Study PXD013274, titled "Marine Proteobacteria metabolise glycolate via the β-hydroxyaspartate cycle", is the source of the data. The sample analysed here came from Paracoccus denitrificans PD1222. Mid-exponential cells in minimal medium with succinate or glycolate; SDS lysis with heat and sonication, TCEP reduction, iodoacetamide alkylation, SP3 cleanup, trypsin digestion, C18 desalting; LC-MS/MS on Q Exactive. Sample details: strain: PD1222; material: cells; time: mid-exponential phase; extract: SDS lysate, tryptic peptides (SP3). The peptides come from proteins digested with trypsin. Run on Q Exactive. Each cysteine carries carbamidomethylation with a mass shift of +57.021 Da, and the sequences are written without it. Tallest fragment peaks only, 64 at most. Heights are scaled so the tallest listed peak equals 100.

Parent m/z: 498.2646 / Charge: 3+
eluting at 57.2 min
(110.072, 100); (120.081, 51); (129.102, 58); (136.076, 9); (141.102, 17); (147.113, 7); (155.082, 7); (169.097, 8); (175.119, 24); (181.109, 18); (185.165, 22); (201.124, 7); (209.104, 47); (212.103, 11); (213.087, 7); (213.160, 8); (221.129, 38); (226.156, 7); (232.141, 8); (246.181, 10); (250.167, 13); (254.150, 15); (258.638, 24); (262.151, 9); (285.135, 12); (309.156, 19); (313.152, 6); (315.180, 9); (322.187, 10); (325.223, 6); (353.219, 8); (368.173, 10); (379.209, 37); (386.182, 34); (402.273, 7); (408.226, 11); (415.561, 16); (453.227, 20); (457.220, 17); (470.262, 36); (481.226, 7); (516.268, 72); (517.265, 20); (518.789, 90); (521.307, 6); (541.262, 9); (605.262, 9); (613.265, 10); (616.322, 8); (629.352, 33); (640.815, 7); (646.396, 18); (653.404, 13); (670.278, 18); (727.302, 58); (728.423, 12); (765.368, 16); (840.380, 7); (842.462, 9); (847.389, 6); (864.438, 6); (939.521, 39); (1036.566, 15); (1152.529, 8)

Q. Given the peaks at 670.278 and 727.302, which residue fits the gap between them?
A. Gap of 57.024 observed, consistent with residue mass 57.021 for glycine (G).

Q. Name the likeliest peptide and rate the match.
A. VLKPTNLGGCMFR (confident)

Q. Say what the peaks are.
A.
mz,ion
175.119,y(1)
322.187,y(2)
453.227,y(3)
613.265,y(4)
670.278,y(5)
727.302,y(6)
840.380,y(7)
1152.529,y(10)
640.815,y(11)++
213.160,b(2)
653.404,b(6)
185.165,a(2)
313.152,internal PTN
120.081,immonium F
Likely co-fragmented peptide: TFHAPPNVLHFGR, charge 3, m/z 498.27; its peaks: y(2) 232.141, y(3) 379.209, b(3) 386.182, b(4) 457.220, y(4) 516.268, y(5) 629.352, y(6) 728.423, b(7) 765.368, y(7) 842.462, b(8) 864.438, y(8) 939.521, y(9) 1036.566